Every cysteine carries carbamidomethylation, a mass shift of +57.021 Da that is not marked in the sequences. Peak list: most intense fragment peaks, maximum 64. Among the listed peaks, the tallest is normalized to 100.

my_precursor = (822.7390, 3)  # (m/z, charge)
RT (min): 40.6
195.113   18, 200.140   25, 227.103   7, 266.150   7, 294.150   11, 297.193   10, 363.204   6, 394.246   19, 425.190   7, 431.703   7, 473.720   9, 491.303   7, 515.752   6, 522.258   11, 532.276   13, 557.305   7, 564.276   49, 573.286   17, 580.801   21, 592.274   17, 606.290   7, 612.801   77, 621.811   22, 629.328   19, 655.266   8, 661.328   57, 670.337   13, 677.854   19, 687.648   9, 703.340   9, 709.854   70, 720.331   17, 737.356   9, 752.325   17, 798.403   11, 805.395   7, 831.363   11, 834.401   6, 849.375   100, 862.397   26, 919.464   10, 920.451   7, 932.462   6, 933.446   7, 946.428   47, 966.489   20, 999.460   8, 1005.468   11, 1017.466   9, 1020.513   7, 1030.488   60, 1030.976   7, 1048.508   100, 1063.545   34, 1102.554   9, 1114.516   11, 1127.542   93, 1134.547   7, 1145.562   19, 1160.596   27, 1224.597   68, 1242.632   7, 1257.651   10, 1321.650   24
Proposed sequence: AKPPPGGGEQEPPPPPAPQDVEM(+15.99)K
Chance of being right: 0.99
Alternative assignments: none close
Chemical formula: C108H168N28O36S; Calculated mass: 2465.1897 Da; Mass error: +2.2 ppm; Matched intensity: 74%; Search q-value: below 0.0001; From protein: 26S proteasome non-ATPase regulatory subunit 3 (PSMD3, O43242); Location: 15-38
Ion assignments:
195.113   18 "internal-PP", 200.140   25 "b2", 227.103   7 "internal-EP", 266.150   7 "b6-NH3++", 294.150   11 "y2", 297.193   10 "b3", 363.204   6 "internal-PPPA", 394.246   19 "b4", 425.190   7 "none", 431.703   7 "y7++", 473.720   9 "none", 491.303   7 "b5", 515.752   6 "y9++", 522.258   11 "y4", 532.276   13 "y10-CH4SO++", 557.305   7 "none", 564.276   49 "y10++", 573.286   17 "b12++", 580.801   21 "y11-CH4SO++", 592.274   17 "none", 606.290   7 "internal-PPAPQD", 612.801   77 "y11++", 621.811   22 "b13++", 629.328   19 "y12-CH4SO++", 655.266   8 "none", 661.328   57 "y12++", 670.337   13 "b14++", 677.854   19 "y13-CH4SO++", 687.648   9 "none", 703.340   9 "none", 709.854   70 "y13++", 720.331   17 "none", 737.356   9 "none", 752.325   17 "none", 798.403   11 "y7-CH4SO", 805.395   7 "none", 831.363   11 "none", 834.401   6 "none", 849.375   100 "none", 862.397   26 "y7", 919.464   10 "b10", 920.451   7 "none", 932.462   6 "none", 933.446   7 "none", 946.428   47 "none", 966.489   20 "y9-CH4SO", 999.460   8 "none", 1005.468   11 "none", 1017.466   9 "none", 1020.513   7 "a11", 1030.488   60 "y9", 1030.976   7 "none", 1048.508   100 "b11", 1063.545   34 "y10-CH4SO", 1102.554   9 "none", 1114.516   11 "none", 1127.542   93 "y10", 1134.547   7 "none", 1145.562   19 "b12", 1160.596   27 "y11-CH4SO", 1224.597   68 "y11", 1242.632   7 "none", 1257.651   10 "y12-CH4SO", 1321.650   24 "y12"

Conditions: The biological source of the sample is Homo sapiens. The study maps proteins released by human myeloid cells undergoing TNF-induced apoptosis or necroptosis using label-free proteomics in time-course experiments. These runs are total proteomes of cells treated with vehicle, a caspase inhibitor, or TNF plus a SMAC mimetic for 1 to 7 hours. The sample: time: 7 h; method: label-free. Digestion was done with trypsin. The method of fragmentation was HCD.